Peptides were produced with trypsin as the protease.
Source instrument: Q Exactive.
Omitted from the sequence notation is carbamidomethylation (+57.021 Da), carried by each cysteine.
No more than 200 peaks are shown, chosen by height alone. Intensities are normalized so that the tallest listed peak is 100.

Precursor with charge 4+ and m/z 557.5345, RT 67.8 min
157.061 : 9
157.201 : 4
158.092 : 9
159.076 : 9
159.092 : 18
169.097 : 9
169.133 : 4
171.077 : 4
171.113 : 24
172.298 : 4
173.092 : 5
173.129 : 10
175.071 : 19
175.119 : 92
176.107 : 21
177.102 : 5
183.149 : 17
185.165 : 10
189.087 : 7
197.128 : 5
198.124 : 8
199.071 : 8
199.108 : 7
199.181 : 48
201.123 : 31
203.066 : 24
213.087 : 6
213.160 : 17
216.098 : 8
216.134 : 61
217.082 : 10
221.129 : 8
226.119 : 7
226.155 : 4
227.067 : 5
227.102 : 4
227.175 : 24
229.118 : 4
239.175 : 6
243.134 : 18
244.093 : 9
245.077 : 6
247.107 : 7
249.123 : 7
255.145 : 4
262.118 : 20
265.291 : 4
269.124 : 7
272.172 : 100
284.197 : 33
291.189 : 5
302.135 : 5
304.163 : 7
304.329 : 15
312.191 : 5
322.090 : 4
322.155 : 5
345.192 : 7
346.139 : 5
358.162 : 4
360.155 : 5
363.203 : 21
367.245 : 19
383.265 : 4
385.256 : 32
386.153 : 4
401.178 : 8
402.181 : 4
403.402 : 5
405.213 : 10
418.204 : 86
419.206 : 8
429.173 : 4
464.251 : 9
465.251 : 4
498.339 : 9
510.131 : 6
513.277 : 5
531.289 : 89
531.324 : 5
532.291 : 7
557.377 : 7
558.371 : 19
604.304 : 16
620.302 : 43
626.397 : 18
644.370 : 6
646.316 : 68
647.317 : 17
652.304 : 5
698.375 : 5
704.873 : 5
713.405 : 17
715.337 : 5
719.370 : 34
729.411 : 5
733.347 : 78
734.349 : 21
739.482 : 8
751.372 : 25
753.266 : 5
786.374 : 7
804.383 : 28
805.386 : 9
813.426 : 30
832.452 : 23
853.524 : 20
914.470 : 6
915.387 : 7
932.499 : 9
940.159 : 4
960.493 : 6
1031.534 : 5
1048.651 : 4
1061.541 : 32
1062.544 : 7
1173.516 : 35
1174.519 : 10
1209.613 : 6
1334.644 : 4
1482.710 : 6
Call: SKFTPLRPYEGFASDLNER, 0.99
PTMs: none
Monoisotopic mass: 2226.1069 Da
Explained intensity: 39%
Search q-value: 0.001
Precursor neutral mass: 2226.109 Da
Residues whose order the peaks leave open: S1-K2, P5-F12
Ions assigned:
158.092  y_1-NH3
175.119  y_1
198.124  b_2-H2O
199.108  b_2-NH3
216.134  b_2
304.163  y_2
312.191  TPL internal
345.192  b_3-H2O
363.203  b_3
367.245  PLR internal
401.178  y_3-NH3
402.181  y_3-NH3 13C
418.204  y_3
419.206  y_3 13C
464.251  b_4
465.251  b_4 13C
513.277  y_4-H2O
531.289  y_4
532.291  y_4 13C
646.316  y_5
647.317  y_5 13C
715.337  y_6-H2O
733.347  y_6
734.349  y_6 13C
786.374  y_7-H2O
804.383  y_7
805.386  y_7 13C
1061.541  y_18-H2O++